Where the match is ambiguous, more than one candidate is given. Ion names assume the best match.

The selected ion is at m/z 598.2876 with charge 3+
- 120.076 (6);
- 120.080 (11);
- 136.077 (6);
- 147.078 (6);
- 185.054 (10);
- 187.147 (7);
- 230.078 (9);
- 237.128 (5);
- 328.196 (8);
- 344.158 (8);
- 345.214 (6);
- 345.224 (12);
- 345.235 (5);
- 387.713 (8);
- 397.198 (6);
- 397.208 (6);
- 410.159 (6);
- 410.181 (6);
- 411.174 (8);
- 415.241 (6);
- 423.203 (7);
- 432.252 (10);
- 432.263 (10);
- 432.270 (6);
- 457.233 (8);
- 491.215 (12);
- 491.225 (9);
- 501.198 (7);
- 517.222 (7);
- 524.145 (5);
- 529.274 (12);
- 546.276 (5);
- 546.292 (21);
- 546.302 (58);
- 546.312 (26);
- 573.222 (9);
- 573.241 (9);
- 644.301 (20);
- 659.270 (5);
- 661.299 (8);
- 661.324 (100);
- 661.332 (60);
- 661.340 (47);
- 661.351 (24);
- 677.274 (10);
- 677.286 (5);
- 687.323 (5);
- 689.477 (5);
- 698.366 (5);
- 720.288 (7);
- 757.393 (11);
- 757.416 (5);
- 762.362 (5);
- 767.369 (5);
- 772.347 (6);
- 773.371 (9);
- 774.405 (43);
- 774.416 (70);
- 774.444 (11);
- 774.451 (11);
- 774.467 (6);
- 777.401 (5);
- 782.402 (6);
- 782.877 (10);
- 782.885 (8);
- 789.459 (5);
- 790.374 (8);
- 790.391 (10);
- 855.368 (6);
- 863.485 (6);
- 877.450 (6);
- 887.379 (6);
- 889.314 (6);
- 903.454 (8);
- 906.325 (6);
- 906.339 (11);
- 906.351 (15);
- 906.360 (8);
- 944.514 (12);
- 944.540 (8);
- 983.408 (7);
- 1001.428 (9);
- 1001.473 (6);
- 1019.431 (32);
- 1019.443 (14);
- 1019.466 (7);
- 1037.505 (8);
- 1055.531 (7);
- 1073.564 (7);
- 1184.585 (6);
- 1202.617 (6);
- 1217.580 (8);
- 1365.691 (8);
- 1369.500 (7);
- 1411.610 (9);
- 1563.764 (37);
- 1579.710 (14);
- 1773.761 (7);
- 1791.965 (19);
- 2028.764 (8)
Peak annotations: 136.077 [imm. Y] | 230.078 [b2] | 328.196 [y3-17] | 345.224 [y3] | 387.713 [y7^2] | 410.159 [b4-18] | 415.241 [y4-17] | 432.252 [y4] | 491.215 [int. PTYE] | 529.274 [y5-17] | 546.302 [y5] | 573.222 [b5-18] | 644.301 [y6-17] | 661.324 [y6] | 677.286 [int. PTYEEG] | 720.288 [b6] | 757.393 [y7-17] | 773.371 [y14-18^2] | 774.405 [y7] | 782.402 [y14^2] | 889.314 [b8-17] | 906.351 [b8] | 944.514 [y9] | 1001.428 [b9-18] | 1019.431 [b9] | 1055.531 [y10-18] | 1073.564 [y10] | 1184.585 [y11-18] | 1202.617 [y11] | 1365.691 [y12] | 1563.764 [y14]
Sequences that fit:
1. DNPTYEEGLIDNSGLR: 0.99
Elemental formula: C75H117N21O30; Monoisotopic mass: 1791.8275 Da; Cleavages seen: 11 of 15; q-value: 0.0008; Source protein: DBH-like monooxygenase protein 1 (MOXD1, Q6UVY6); Residues: 309-324; Species: Homo sapiens

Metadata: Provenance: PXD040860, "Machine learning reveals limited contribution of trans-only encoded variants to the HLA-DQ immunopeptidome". The sample comes from Homo sapiens. The peptides were analyzed without enzymatic digestion. MS instrument: TripleTOF 5600.